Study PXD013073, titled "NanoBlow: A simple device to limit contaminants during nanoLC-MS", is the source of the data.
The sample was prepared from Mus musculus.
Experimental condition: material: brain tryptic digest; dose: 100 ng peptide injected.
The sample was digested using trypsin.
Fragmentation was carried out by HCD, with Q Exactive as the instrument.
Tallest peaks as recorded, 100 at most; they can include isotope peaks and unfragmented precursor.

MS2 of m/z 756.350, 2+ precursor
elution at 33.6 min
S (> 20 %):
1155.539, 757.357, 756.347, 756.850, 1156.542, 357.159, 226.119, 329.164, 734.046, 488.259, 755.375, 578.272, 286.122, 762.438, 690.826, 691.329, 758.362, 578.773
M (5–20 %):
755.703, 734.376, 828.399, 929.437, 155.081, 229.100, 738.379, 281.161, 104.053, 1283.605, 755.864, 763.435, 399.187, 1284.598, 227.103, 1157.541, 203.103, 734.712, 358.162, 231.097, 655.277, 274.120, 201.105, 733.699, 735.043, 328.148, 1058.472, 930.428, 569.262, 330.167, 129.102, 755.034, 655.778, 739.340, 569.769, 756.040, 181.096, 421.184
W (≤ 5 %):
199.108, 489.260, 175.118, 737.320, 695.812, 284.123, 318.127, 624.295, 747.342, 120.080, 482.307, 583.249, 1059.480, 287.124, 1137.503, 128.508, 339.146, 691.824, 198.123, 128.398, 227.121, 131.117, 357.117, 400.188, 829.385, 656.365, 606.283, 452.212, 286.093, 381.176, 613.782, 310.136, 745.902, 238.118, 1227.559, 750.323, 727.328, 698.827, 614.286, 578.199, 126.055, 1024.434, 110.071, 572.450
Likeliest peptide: MPGAPETAPGDGAGAGR
Chance of being right: 0.99
Mods: none | Chemical formula: C61H98N20O23S | Theoretical neutral mass: 1510.6834 Da | Backbone bonds with an ion: 9 of 16 | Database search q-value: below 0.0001 | Measured neutral mass: 1510.685 Da
Peak assignments: immonium M at 104.053 | internal PG at 155.081 | y1 at 175.118 | internal PE-CO at 199.108 | a2 at 201.105 | internal ET-CO at 203.103 | internal PGA at 226.119 | internal PE at 227.103 | internal PGA+i at 227.121 | b2 at 229.100 | internal ET at 231.097 | b3 at 286.122 | b3+i at 287.124 | internal PET at 328.148 | a4 at 329.164 | a4+i at 330.167 | b4-H2O at 339.146 | b4 at 357.159 | b4+i at 358.162 | internal APET at 399.187 | internal APET+i at 400.188 | internal PGAPE at 452.212 | y6 at 488.259 | y6+i at 489.260 | y13-H2O(2+) at 569.262 | y13-H2O(2+)+i at 569.769 | y13(2+) at 578.272 | y13(2+)+i at 578.773 | b6 at 583.249 | y14(2+) at 613.782 | y14(2+)+i at 614.286 | y16(2+) at 690.826 | y16(2+)+i at 691.329 | b8-H2O at 737.320 | y9-H2O at 739.340 | prec-H2O(2+) at 747.342 | prec(2+) at 756.347 | prec(2+)+i at 756.850 | prec(2+)+2i at 757.357 | y10 at 828.399 | y11 at 929.437 | b11 at 1024.434 | y12 at 1058.472 | y12+i at 1059.480 | y13-H2O at 1137.503 | y13 at 1155.539 | y13+i at 1156.542 | y13+2i at 1157.541 | y15 at 1283.605 | y15+i at 1284.598